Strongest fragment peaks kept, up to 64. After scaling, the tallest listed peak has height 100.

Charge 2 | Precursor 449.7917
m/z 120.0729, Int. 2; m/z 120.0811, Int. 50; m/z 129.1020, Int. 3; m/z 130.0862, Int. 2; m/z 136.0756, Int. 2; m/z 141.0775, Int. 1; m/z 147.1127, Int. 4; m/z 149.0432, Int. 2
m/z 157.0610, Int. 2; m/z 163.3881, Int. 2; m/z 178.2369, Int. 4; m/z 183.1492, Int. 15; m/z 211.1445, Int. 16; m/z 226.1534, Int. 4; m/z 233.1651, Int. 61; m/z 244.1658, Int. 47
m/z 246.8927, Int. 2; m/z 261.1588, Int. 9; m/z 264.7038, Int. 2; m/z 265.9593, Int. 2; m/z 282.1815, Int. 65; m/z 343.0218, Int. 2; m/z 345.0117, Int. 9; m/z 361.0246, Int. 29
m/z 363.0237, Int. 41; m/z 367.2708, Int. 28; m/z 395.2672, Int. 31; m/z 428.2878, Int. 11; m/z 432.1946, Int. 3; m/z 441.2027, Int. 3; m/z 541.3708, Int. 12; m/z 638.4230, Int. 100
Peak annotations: 147.1127 = y(1) +K | 244.1658 = y(2) +P | 428.2878 = y(4) +AI | 541.3708 = y(5) +L | 638.4230 = y(6) +P | 261.1588 = b(2) +FL | 129.1020 = y(1)-H2O | 130.0862 = y(1)-NH3 | 226.1534 = y(2)-H2O | 233.1651 = a(2) | 183.1492 = internal-LP-CO | 211.1445 = internal-LP | 282.1815 = internal-PLA | 395.2672 = internal-LPLA | 120.0811 = imm. F
Rank 1: FLPLAIPK (almost certain)
Precursor error: +0.1 ppm
Bonds covered: 5 of 7
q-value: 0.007
Stretches of unproven order: F1-L2, A5-I6

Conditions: Species listed for the study: Spodoptera frugiperda and Trichoplusia ni. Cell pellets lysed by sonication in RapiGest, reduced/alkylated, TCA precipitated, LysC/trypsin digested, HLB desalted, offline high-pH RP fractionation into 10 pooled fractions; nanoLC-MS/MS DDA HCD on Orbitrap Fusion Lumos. Sample conditions: strain: High Five; material: cells; extract: tryptic peptides, high pH reversed-phase prefractionated; method: MaxQuant Andromeda peak list, HCD FTMS. Digestion protease: trypsin. Fragment peaks have been charge-reduced to 1+ wherever their charge could be determined.